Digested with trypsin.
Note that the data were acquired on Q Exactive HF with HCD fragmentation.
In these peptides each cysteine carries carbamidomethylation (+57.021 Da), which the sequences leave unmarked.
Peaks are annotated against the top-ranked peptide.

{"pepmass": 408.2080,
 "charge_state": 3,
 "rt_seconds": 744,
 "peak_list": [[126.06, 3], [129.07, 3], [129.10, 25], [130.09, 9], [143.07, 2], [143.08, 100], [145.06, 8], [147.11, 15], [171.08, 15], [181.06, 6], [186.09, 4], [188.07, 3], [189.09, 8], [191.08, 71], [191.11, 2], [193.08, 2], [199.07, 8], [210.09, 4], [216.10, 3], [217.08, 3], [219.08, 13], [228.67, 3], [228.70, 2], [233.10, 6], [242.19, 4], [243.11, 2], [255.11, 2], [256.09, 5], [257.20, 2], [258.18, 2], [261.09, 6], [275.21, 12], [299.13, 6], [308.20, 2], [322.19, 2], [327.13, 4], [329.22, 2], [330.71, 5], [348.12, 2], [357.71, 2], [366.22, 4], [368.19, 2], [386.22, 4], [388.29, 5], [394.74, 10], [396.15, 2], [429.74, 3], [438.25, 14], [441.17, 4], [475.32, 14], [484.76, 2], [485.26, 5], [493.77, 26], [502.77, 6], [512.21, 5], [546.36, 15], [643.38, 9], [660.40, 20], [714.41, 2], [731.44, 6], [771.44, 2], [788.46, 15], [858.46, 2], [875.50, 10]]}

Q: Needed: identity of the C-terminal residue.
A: K, lysine.

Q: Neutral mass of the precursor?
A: 1221.602 Da = 3 × (m/z − 1.00728).

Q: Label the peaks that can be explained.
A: 147.11 = y_1 | 275.21 = y_2 | 388.29 = y_3 | 475.32 = y_4 | 546.36 = y_5 | 660.40 = y_6 | 330.71 = y_6(2+) | 731.44 = y_7 | 366.22 = y_7(2+) | 788.46 = y_8 | 394.74 = y_8(2+) | 875.50 = y_9 | 438.25 = y_9(2+) | 502.77 = y_10(2+) | 219.08 = b_2 | 348.12 = b_3 | 129.10 = y_1-18 | 130.09 = y_1-17 | 257.20 = y_2-18 | 258.18 = y_2-17 | 643.38 = y_6-17 | 322.19 = y_6-17(2+) | 714.41 = y_7-17 | 357.71 = y_7-17(2+) | 771.44 = y_8-17 | 386.22 = y_8-17(2+) | 429.74 = y_9-17(2+) | 493.77 = y_10-18(2+) | 191.08 = a_2 | 129.07 = int GA | 145.06 = int SG | 186.09 = int AN | 189.09 = int ES-28 | 199.07 = int ES-18 | 216.10 = int SGA | 217.08 = int ES | 233.10 = int ME-28 | 242.19 = int LK | 243.11 = int GAN | 261.09 = int ME | 329.22 = int SLK

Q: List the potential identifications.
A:
1. SMESGANASLKK: confident

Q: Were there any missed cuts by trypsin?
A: 1 missed: after K11.

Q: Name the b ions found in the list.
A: b2 and b3.